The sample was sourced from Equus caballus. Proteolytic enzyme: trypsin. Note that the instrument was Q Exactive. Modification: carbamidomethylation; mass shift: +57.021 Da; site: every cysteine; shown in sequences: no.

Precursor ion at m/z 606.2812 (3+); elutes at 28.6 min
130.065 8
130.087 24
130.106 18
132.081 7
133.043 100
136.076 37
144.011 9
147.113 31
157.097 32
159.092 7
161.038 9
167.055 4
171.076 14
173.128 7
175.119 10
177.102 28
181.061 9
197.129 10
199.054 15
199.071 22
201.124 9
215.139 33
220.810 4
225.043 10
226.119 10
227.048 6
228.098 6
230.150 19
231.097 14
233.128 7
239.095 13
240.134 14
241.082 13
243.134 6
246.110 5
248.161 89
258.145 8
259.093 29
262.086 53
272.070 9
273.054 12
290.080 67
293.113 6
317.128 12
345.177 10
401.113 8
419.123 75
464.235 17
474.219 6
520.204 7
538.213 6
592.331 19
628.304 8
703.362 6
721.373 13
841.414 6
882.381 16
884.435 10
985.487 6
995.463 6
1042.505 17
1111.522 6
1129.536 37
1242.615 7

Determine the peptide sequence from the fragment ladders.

The neutral mass of the precursor (m/z 606.2812, 3+) is 1815.822 Da.

Start at 19.018 (water plus a proton) and follow the y series from the C-terminus:
y1 147.113: +128.095 = K
y2 248.161: +101.048 = T
y4 464.235: +216.074 = tentatively D + T, or E + S, order unknown
y5 592.331: +128.096 = K
y6 721.373: +129.042 = E
y7 884.435: +163.062 = Y
y8 985.487: +101.052 = T
y9 1042.505: +57.018 = G
y10 1129.536: +87.031 = S
y11 1242.615: +113.079 = L/I
Difference between MH+ and the last y ion: 574.21 = a gap of unknown composition

b ladder, starting at 1.007 for a proton, read from the N-terminus:
b ion 157.097: +156.090 = tentatively R, or G + V, order unknown
b ion 317.128: +160.031 = C(+57.02)

From b 317.128, y 1242.615 and the neutral mass: 258.09 = possibly E + E

What the steps support is <gap 156.090>C<gap 258.09>LSGTYEK<gap 216.074>TK; they leave the rest open. Any L could be I.

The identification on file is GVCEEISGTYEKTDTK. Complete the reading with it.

GV accounts for the 156.090 gap (calc. 156.090).
EE accounts for the 258.09 gap (calc. 258.085).
TD accounts for the 216.074 gap (calc. 216.075).
Calculated mass 1815.820 Da; observed 1815.822 Da.

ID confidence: 0.99
Fragment assignments: 130.087 -> y1-NH3 | 133.043 -> imm(C(cam)) | 136.076 -> imm(Y) | 147.113 -> y1 | 157.097 -> b2 | 228.098 -> internal SGT-H2O | 230.150 -> y2-H2O | 240.134 -> internal ISG-H2O | 246.110 -> internal SGT | 248.161 -> y2 | 258.145 -> internal ISG | 317.128 -> b3 | 345.177 -> y3-H2O | 401.113 -> internal CEE-H2O | 419.123 -> internal CEE | 464.235 -> y4 | 474.219 -> internal EKTD | 592.331 -> y5 | 703.362 -> y6-H2O | 721.373 -> y6 | 884.435 -> y7 | 985.487 -> y8 | 1042.505 -> y9 | 1111.522 -> y10-H2O | 1129.536 -> y10 | 1242.615 -> y11